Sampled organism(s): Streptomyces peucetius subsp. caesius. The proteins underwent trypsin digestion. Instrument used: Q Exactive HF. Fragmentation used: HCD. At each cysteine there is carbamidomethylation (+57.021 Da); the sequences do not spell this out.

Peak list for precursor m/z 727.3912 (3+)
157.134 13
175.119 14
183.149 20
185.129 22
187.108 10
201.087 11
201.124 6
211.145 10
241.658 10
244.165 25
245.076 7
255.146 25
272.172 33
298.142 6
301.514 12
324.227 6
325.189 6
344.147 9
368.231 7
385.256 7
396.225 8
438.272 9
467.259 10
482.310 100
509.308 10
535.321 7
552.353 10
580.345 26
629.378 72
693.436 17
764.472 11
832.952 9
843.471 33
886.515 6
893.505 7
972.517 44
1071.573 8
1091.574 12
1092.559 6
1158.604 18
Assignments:
- 175.119: y1
- 272.172: y2
- 385.256: y3
- 482.310: y4
- 241.658: y4²⁺
- 629.378: y5
- 843.471: y7
- 972.517: y8
- 1071.573: y9
- 1158.604: y10
- 185.129: b2
- 467.259: b6
- 580.345: b7
- 693.436: b8
- 764.472: b9
- 893.505: b10
- 255.146: y2-NH3
- 368.231: y3-NH3
- 1091.574: b12-H2O
- 157.134: a2
- 552.353: a7
- 183.149: int. PI-CO
- 187.108: int. SV
- 201.087: int. AE
- 211.145: int. PI
- 245.076: int. ED
- 324.227: int. PIL
- 325.189: int. GGPI
- 344.147: int. VED
Peptide matches:
#1 IAAGGPILAEESVEDVFPLPR [0.99]
Modified residues: none
Molecular formula: C99H158N24O31
Bond coverage: 15 of 20
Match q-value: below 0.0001
From protein: LexA repressor (lexA, A0ABY6IGQ7)
Species: Streptomyces peucetius